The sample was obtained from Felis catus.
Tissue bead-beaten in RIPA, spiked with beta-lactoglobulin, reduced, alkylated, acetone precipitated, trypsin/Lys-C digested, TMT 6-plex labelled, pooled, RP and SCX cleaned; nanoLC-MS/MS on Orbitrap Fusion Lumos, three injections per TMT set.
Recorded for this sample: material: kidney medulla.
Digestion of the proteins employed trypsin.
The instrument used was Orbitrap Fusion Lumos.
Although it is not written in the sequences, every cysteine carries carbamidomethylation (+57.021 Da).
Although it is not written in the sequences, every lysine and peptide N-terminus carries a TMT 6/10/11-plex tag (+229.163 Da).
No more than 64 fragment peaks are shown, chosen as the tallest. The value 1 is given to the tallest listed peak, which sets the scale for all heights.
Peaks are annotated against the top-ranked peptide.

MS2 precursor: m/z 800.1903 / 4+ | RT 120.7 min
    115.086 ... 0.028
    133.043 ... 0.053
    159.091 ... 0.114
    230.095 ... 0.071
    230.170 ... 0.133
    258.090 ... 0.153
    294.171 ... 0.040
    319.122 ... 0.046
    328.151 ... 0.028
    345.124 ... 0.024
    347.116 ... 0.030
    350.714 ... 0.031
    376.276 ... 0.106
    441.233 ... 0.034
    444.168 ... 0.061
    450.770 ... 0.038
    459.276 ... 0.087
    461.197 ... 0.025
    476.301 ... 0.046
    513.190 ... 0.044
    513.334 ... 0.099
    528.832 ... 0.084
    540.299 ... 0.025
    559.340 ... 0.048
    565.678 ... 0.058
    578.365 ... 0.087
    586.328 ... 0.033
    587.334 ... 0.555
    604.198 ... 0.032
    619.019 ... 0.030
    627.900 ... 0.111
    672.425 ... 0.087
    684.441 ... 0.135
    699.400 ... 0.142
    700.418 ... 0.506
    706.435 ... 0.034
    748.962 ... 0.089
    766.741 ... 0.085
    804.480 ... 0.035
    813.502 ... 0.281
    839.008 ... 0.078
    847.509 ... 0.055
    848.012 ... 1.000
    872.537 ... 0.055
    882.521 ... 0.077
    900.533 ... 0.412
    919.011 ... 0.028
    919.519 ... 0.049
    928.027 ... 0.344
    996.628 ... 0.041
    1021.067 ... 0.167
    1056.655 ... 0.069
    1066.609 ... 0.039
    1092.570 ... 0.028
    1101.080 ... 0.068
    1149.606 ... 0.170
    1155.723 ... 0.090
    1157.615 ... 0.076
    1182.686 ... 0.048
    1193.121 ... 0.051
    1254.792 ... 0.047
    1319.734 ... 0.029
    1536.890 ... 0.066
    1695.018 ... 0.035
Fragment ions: 133.04 (imm C(cam)) | 159.09 (imm W) | 230.10 (int(PC-CO)) | 230.17 (tag ion) | 258.09 (int(PC)) | 319.12 (int(CW-CO)) | 328.15 (int(PTE)) | 345.12 (int(SPC)) | 347.12 (int(CW)) | 376.28 (y1) | 441.23 (int(PTEL)) | 444.17 (int(PCW)) | 459.28 (b3) | 513.33 (y2) | 528.83 (y5++) | 540.30 (int(PTELV)) | 559.34 (a4) | 565.68 (y11+++) | 578.37 (y6++) | 587.33 (b4) | 604.20 (int(PCWC)) | 619.02 (y12+++) | 627.90 (y7++) | 672.43 (a5) | 684.44 (y8++) | 699.40 (y4) | 700.42 (b5) | 748.96 (y9++) | 766.74 (y15+++) | 813.50 (b6) | 839.01 (y11-H2O++) | 848.01 (y11++) | 872.54 (a7) | 882.52 (b7-H2O) | 900.53 (b7) | 919.52 (y12-NH3++) | 928.03 (y12++) | 1021.07 (y13++) | 1056.66 (y5) | 1092.57 (y14-NH3++) | 1101.08 (y14++) | 1149.61 (y15++) | 1155.72 (y6) | 1157.62 (b9) | 1193.12 (y16++) | 1254.79 (y7) | 1695.02 (y11)
Plausible peptides:
1) GTAQILSPCWCPTELVVKGEHK (almost certain, 99%)
Formula: C134[13C]12H236N33[15N]3O39S2; Calculated monoisotopic mass: 3196.7345 Da; Precursor mass error: -0.8 ppm; Bond coverage: 17 of 21; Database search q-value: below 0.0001; From protein: Trans-1,2-dihydrobenzene-1,2-diol dehydrogenase (BAX, A0ABI7Y9R1); Location: 245-266; Species: Felis catus; Observed mass: 3196.732 Da; Order not shown by the fragments: G1-A3, P12-T13, G19-E20